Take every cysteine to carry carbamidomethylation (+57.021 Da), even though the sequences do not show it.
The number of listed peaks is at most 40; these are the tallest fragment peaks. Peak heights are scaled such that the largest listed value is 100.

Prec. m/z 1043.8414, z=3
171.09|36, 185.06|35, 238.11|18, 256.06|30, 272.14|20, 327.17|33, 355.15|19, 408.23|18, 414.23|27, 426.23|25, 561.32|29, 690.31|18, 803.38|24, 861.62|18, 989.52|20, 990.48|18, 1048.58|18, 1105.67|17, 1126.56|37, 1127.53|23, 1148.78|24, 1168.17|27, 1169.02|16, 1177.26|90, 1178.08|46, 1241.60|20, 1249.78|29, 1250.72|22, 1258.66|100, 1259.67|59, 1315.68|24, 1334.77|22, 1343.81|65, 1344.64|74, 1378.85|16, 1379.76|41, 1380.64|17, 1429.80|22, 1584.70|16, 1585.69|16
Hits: {"VATTAGLYGSNLMEHTEIDHWLEFSATK[+8.0142]": 0.99}
PTMs: a heavy SILAC label on K28 | Explained intensity: 66% | From protein: Bifunctional glutamate/proline--tRNA ligase (EPRS1, P07814) | Location: 61-88
Fragment ions: 171.09 b2 | 238.11 y2-H2O | 256.06 y2 | 272.14 b3 | 327.17 y3 | 355.15 b4-H2O | 414.23 y4 | 426.23 b5-H2O | 561.32 y5 | 690.31 y6 | 803.38 y7 | 861.62 y14++ | 989.52 y8 | 1126.56 y9 | 1127.53 y9 M+1 | 1148.78 y19++ | 1168.17 y20-H2O++ | 1177.26 y20++ | 1241.60 y10 | 1249.78 y21-H2O++ | 1258.66 y21++ | 1334.77 y23-H2O++ | 1343.81 y23++ | 1429.80 y25++ | 1584.70 y13 | 1585.69 y13 M+1

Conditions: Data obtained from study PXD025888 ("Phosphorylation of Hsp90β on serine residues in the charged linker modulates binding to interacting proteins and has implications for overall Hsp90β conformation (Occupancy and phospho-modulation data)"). The sample originates from Homo sapiens. Acquired on Orbitrap Fusion. Fragment tolerance: 0.5 m/z.